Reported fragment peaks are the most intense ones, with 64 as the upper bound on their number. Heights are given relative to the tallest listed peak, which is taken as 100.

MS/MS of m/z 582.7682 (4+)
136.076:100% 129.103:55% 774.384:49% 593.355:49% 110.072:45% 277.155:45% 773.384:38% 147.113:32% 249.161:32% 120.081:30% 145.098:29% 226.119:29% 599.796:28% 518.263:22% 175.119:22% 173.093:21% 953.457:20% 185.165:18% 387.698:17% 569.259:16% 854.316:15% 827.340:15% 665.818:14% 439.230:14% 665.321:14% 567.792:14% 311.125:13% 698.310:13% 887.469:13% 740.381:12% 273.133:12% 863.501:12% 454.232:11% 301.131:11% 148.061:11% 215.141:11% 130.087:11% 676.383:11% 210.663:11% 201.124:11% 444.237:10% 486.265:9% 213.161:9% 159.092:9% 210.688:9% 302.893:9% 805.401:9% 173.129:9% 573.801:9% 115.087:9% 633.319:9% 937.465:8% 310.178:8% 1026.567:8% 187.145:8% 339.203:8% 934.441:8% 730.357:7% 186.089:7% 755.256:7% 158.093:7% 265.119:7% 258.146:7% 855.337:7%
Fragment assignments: [(175.119, "y1"), (593.355, "y5"), (439.230, "y7 2+"), (518.263, "y9 2+"), (599.796, "y10 2+"), (665.321, "y11 2+"), (173.093, "b2"), (158.093, "y1-NH3"), (486.265, "y9-CH4SO 2+"), (567.792, "y10-CH4SO 2+"), (633.319, "y11-CH4SO 2+"), (145.098, "a2"), (339.203, "internal PQL"), (454.232, "internal PQLD"), (569.259, "internal PQLDD"), (110.072, "imm(H)"), (136.076, "imm(Y)"), (665.818, "y11 2+ M+1")]
Possible sequences:
- TAPQLDDEEMYSAHM(ox)PAHLR [probable, 90%]
Modifications: oxidation on M15
Molecular formula: C98H150N28O34S2
Theoretical neutral mass: 2327.0311 Da
Precursor error: +5.4 ppm
Intensity explained: 38%
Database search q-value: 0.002
Source protein: Marginal zone B- and B1-cell-specific protein (MZB1, Q8WU39)
Protein positions: 30-49
Organism: Homo sapiens
Neutral mass: 2327.044 Da

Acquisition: The biological source of the sample is Homo sapiens. The proteins underwent trypsin digestion. Spectra from Orbitrap Fusion Lumos, fragmentation method HCD.